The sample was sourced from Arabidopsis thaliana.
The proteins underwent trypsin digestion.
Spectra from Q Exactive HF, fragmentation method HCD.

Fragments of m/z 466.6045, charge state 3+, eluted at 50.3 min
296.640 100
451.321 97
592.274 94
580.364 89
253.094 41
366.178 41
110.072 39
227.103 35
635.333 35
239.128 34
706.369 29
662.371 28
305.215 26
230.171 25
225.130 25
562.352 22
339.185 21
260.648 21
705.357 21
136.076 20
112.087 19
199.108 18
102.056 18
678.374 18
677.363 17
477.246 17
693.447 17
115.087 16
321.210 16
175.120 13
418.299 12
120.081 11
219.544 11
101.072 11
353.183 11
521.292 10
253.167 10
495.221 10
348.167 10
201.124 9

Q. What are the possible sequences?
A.
1) IHDPELLEK[TMTpro] - 99%

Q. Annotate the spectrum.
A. {"imm E": 102.06, "imm H": 110.07, "PE-CO internal": 199.11, "PE internal": 227.10, "HD internal": 253.09, "b5++": 296.64, "intact tag": 305.22, "b3-H2O": 348.17, "b6++": 353.18, "b3": 366.18, "y1": 451.32, "y2-H2O": 562.35, "y2": 580.36, "b5": 592.27, "a6": 677.36, "y3": 693.45, "b6": 705.36}

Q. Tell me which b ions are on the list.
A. b3, b5 and b6.

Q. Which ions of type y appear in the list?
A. y1, y2 and y3.